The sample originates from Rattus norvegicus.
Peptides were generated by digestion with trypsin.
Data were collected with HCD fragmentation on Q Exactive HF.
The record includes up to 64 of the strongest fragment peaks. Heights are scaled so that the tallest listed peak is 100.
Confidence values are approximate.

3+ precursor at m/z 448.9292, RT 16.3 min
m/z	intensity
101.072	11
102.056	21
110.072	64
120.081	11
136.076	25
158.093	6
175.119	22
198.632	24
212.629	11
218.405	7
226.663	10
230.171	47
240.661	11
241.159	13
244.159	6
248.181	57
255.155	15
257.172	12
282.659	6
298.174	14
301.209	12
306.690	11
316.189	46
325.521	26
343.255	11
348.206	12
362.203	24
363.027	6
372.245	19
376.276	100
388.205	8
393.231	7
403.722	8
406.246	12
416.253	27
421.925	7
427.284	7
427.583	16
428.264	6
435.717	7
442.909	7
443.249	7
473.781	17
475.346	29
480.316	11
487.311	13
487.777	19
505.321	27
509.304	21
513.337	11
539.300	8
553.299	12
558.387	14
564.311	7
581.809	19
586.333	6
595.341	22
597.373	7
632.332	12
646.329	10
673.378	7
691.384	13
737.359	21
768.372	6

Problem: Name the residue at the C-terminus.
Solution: K, that is, lysine.

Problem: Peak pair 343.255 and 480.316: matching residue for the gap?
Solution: They sit 137.061 apart, and that matches histidine (H) (residue mass 137.059).

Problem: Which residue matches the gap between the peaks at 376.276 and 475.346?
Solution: The peaks are 99.070 apart, matching valine (V) with residue mass 99.068.

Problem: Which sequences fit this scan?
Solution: [TMT6plex]-LHDQM[Oxidation]VK[TMT6plex]
P(correct): 99%

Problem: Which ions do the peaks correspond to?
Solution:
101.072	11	Q immonium
102.056	21	?
110.072	64	H immonium
120.081	11	?
136.076	25	?
158.093	6	?
175.119	22	?
198.632	24	?
212.629	11	?
218.405	7	?
226.663	10	?
230.171	47	tag ion
240.661	11	b2^2+
241.159	13	?
244.159	6	?
248.181	57	?
255.155	15	?
257.172	12	?
282.659	6	?
298.174	14	b3^2+
301.209	12	?
306.690	11	?
316.189	46	?
325.521	26	?
343.255	11	b1
348.206	12	?
362.203	24	b4^2+
363.027	6	?
372.245	19	?
376.276	100	y1
388.205	8	?
393.231	7	?
403.722	8	?
406.246	12	?
416.253	27	?
421.925	7	?
427.284	7	?
427.583	16	?
428.264	6	?
435.717	7	b5^2+
442.909	7	?
443.249	7	precursor-NH3^3+
473.781	17	?
475.346	29	y2
480.316	11	b2
487.311	13	?
487.777	19	?
505.321	27	?
509.304	21	?
513.337	11	?
539.300	8	?
553.299	12	?
558.387	14	?
564.311	7	?
581.809	19	?
586.333	6	?
595.341	22	b3
597.373	7	?
632.332	12	?
646.329	10	?
673.378	7	?
691.384	13	?
737.359	21	?
768.372	6	?

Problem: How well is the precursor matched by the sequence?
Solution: Referenced to the computed m/z of 448.9285, the error is +1.5 ppm.

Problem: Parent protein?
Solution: Ubiquitin conjugation factor E4 A (Ube4a, Q6P7A2), residues 525 to 531.